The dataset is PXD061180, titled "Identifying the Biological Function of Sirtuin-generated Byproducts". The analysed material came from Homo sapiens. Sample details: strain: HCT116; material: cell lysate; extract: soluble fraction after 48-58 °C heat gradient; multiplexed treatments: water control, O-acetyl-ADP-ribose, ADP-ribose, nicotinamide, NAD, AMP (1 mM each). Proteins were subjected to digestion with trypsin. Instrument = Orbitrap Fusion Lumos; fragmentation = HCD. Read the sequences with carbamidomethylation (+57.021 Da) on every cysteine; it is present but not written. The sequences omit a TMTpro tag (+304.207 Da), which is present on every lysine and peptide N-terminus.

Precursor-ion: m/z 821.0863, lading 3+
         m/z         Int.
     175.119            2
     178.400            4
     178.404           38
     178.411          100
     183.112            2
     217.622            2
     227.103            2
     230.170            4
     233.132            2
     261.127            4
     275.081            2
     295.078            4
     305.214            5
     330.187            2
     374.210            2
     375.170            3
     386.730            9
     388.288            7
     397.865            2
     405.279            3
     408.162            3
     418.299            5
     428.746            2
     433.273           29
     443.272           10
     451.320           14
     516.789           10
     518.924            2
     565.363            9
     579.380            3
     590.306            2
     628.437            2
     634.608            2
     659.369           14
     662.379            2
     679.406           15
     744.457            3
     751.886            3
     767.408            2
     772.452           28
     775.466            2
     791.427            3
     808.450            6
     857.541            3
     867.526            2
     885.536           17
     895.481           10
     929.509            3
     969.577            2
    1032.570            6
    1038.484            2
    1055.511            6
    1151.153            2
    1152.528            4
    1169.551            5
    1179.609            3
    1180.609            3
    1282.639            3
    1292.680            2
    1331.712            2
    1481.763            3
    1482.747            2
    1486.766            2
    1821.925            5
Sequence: QPELLM[+15.9949]M[+15.9949]LNCSENNK
Reliability: confident
Runners-up: -
Share of listed intensity explained: 48% | Backbone bonds with an ion: 13 of 14 | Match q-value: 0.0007 | Protein match: Kinesin-like protein KIF11 (KIF11, P52732) | Position in protein: 955-969 | Residues the ladder does not order: P2-E3
Peak identities:
  451.32 y1
  565.36 y2
  679.41 y3
  808.45 y4
  895.48 y5
  1055.51 y6
  1169.55 y7
  1282.64 y8
  433.27 b1
  659.37 b3
  772.45 b4
  885.54 b5
  1032.57 b6
  1179.61 b7
  1292.68 b8
  662.38 y3-17
  791.43 y4-17
  1038.48 y6-17
  1152.53 y7-17
  867.53 b5-18
  405.28 a1
  744.46 a4
  857.54 a5
  227.10 internal PE
  233.13 internal LM[+15.9949]-28
  261.13 internal LM[+15.9949]
  275.08 internal NC
  295.08 internal M[+15.9949]M[+15.9949]
  374.21 internal LLM[+15.9949]
  375.17 internal M[+15.9949]LN
  408.16 internal LM[+15.9949]M[+15.9949]
  305.21 cleaved tag
  1180.61 b7+i